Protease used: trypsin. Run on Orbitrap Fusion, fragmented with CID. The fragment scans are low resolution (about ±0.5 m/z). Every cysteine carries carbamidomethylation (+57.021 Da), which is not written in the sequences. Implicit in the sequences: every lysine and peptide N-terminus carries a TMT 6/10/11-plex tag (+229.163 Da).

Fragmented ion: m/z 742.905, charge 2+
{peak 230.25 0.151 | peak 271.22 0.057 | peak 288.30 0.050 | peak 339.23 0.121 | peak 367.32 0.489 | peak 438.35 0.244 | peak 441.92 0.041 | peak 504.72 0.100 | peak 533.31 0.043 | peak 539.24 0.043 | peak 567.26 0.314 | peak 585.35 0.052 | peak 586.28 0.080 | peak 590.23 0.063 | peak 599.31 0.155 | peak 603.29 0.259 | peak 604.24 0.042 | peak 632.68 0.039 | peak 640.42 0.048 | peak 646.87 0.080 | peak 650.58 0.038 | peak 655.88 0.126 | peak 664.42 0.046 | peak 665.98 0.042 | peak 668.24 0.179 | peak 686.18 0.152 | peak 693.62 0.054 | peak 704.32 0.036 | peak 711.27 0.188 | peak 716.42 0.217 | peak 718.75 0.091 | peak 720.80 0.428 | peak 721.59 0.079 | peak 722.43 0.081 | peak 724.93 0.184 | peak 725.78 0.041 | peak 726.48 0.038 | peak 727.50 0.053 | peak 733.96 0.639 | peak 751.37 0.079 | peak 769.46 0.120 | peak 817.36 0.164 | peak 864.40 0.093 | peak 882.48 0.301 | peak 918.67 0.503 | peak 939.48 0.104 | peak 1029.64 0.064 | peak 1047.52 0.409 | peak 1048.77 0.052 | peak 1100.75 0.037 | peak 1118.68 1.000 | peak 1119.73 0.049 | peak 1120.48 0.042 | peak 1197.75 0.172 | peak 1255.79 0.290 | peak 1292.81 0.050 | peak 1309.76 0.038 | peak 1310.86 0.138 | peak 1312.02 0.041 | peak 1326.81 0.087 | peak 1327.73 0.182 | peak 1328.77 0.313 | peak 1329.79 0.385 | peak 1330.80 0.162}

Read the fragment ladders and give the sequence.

Since the precursor at m/z 742.905 has charge 2+, its neutral mass is 1483.795 Da.

Take water plus a proton (19.018) as the start and read the y series from the C-terminus:
y2 288.30: +269.28 = a gap (could be L/I + R, in either order)
y ion 603.29: +314.99 = a gap (could be E + W, in either order)
y ion 716.42: +113.13 = L/I
y ion 817.36: +100.94 = T
y ion 918.67: +101.31 = T
y ion 1047.52: +128.85 = E
y ion 1118.68: +71.16 = A
What is left from the last y ion to MH+: 366.12 = H with the terminal +229.16

With a proton (1.007) as the starting point, the b ladder from the N-terminus reads:
b1 367.32: +366.31 = H with the terminal +229.16
b2 438.35: +71.03 = A
b3 567.26: +128.91 = E
b4 668.24: +100.98 = T
b5 769.46: +101.22 = T
b6 882.48: +113.02 = L/I
b7 939.48: +57.00 = G
b ion 1197.75: +258.27 = maybe E + E
b ion 1310.86: +113.11 = L/I
(MH+ - H2O) less the final b ion: 155.93 = R

Combined: HAETTLG[gap 258.27]LR. These steps give only the mass of each gap. Mass does not tell L from I, so L stands for either.

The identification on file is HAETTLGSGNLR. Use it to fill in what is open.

258.27 Da is SGN, whose residues add up to 258.096.
The peptide's calculated mass is 1483.795 Da.

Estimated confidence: secure, 99%
Annotated peaks: 271.22 y2-NH3, 288.30 y2, 339.23 a1, 367.32 b1, 438.35 b2, 539.24 a3, 567.26 b3, 585.35 y6-H2O, 586.28 y6-NH3, 599.31 b10++, 603.29 y6, 604.24 y6 M+1, 640.42 a4, 655.88 b11++, 668.24 b4, 716.42 y7, 733.96 precursor-H2O++, 751.37 b5-H2O, 769.46 b5, 817.36 y8, 864.40 b6-H2O, 882.48 b6, 918.67 y9, 939.48 b7, 1029.64 y10-H2O, 1047.52 y10, 1100.75 y11-H2O, 1118.68 y11, 1119.73 y11 M+1, 1197.75 b10, 1292.81 b11-H2O, 1310.86 b11, 1312.02 b11 M+1